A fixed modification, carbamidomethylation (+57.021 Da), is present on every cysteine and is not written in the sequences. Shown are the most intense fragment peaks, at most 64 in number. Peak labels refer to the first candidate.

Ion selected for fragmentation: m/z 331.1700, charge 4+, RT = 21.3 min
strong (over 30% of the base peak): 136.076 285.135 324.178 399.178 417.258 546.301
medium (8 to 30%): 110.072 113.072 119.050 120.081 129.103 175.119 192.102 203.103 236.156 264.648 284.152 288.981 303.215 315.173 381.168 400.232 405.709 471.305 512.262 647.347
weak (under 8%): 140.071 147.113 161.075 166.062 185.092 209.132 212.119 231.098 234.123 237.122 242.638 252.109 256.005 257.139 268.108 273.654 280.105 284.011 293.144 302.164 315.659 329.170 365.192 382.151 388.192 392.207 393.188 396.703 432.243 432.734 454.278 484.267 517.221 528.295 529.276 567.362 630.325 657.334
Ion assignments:
mz,ion
110.072,imm(H)
120.081,imm(F)
136.076,imm(Y)
175.119,y1
203.103,int TE-CO
209.132,y3++
231.098,int TE
252.109,int HN
257.139,a2
264.648,y4-H2O++
273.654,y4++
285.135,b2
303.215,y2
315.173,y5-H2O++
324.178,y5++
365.192,int HNL
381.168,b3-H2O
382.151,b3-NH3
392.207,y9+++
396.703,y6-H2O++
399.178,b3
400.232,y3-NH3
405.709,y6++
417.258,y3
484.267,a4
512.262,b4
528.295,y4-H2O
529.276,y4-NH3
546.301,y4
630.325,y5-NH3
647.347,y5
Rank 1: FHNLYTENKR
Reliability: 90%
Other candidates: none found
Calculated monoisotopic mass: 1320.6575 Da
Share of listed intensity explained: 73%
Bonds covered: 9 of 9
Order not shown by the fragments: none

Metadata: Taxonomy: Homo sapiens. The digest was prepared with trypsin. The peptide ions were fragmented by HCD.